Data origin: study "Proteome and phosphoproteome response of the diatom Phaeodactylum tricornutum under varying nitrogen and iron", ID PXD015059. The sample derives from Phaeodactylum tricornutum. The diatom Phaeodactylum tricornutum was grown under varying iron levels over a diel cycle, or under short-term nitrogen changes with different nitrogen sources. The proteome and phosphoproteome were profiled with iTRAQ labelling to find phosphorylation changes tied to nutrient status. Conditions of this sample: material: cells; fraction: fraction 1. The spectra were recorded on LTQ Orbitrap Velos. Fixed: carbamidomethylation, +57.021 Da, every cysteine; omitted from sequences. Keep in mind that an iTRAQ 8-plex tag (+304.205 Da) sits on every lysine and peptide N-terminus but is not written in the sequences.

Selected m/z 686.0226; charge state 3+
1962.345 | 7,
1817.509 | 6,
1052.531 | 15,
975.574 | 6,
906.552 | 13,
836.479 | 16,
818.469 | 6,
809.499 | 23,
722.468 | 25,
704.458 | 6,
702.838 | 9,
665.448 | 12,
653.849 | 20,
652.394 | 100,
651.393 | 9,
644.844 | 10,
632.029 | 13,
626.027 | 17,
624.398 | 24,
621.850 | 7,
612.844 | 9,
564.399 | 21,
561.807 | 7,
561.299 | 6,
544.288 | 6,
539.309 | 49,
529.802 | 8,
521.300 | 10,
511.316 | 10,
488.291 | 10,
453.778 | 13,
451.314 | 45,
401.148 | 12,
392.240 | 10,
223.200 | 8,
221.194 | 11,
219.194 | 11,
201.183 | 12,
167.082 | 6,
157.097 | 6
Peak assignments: 392.240 = b1, 451.314 = y1, 453.778 = y6^2, 488.291 = y7-H3PO4^2, 511.316 = a2, 521.300 = b2-H2O, 539.309 = b2, 561.807 = y8-H3PO4^2, 564.399 = y2, 624.398 = a3, 652.394 = b3, 653.849 = y10-H3PO4^2, 665.448 = y3, 702.838 = y10^2, 704.458 = y4-H2O, 722.468 = y4, 809.499 = y5, 818.469 = b5-H2O, 836.479 = b5, 906.552 = y6, 975.574 = y7-H3PO4, 1052.531 = b7-H3PO4
Best hit: SFLPSM[Oxidation]S[Phospho]PSGTIK
Estimated confidence: confident, 99%
Modifications: oxidation on M6 and phosphorylation on S7 | Formula: C74[13C]14H147N20[15N]2O29PS | Calculated monoisotopic mass: 2055.0573 Da | Error: -5.5 ppm | Precursor neutral mass: 2055.046 Da